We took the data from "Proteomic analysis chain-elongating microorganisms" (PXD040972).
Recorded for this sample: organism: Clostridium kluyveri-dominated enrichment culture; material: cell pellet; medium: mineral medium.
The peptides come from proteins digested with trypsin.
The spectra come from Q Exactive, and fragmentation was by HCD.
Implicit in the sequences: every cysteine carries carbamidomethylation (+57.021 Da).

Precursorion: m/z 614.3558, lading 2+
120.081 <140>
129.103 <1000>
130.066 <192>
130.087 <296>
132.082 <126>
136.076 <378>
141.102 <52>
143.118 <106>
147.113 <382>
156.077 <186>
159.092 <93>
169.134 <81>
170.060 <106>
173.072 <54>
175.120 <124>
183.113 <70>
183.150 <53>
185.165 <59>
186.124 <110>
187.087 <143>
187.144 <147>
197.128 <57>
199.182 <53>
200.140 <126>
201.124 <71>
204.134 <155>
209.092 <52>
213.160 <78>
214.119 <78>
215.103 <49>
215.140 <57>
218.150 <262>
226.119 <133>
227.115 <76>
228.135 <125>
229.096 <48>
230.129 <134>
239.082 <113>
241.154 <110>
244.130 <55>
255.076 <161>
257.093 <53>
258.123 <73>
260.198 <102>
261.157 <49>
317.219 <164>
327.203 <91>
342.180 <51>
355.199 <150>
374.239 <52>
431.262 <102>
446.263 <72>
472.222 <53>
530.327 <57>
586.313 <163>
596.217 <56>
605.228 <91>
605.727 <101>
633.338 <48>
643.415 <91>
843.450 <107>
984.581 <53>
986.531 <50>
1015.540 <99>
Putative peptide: DKNNILVNLGK
Assignment confidence: high, 99%
Mods: none
Calculated mass: 1226.6983 Da
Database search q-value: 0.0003
Measured neutral mass: 1226.697 Da
Order not fixed by the main ion series: D1-K2, N3-I5
Annotated peaks:
y(1) 147.113
y(2) 204.134
y(3) 317.219
y(4) 431.262
y(5) 530.327
y(6) 643.415
y(9) 984.581
b(2) 244.130
y(1)-18 129.103
y(1)-17 130.087
y(2)-18 186.124
b(2)-18 226.119